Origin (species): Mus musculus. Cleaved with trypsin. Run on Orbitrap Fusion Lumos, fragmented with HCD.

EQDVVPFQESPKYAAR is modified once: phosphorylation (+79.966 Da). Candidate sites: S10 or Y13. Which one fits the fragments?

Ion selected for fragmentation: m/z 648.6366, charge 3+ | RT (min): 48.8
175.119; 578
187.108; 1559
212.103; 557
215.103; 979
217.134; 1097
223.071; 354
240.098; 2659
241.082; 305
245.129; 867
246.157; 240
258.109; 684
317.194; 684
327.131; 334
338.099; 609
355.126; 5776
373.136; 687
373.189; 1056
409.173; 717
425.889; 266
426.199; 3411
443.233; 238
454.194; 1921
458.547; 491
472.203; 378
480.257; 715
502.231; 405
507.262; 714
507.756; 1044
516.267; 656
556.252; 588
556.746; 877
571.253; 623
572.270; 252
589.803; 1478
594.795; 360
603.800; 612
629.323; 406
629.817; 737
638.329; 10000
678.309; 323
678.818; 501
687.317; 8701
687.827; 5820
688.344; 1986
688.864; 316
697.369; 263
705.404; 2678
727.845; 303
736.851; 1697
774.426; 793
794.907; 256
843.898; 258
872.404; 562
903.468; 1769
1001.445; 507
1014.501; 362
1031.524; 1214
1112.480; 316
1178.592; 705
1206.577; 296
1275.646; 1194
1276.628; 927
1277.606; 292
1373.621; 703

The evidence from y4 at 480.257 and y6 at 705.404 fits S10 and not Y13. Assigned site S10: EQDVVPFQES(+79.97)PKYAAR.

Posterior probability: 99%
Fragment assignments:
175.12  y1
246.16  y2
317.19  y3
480.26  y4
705.40  y6
872.40  y7
1001.45  y8
1373.62  y11
687.32  y11 2+
736.85  y12 2+
843.90  y14 2+
258.11  b2
373.14  b3
472.20  b4
774.43  y7-H3PO4
903.47  y8-H3PO4
1031.52  y9-H3PO4
1112.48  y9-NH3
516.27  y9-H3PO4 2+
556.25  y9-H2O 2+
556.75  y9-NH3 2+
1178.59  y10-H3PO4
589.80  y10-H3PO4 2+
1275.65  y11-H3PO4
638.33  y11-H3PO4 2+
678.31  y11-H2O 2+
727.85  y12-H2O 2+
794.91  y14-H3PO4 2+
240.10  b2-H2O
241.08  b2-NH3
355.13  b3-H2O
454.19  b4-H2O
187.11  internal DV-CO
215.10  internal DV
217.13  internal PF-CO
245.13  internal PF
373.19  internal PFQ
502.23  internal PFQE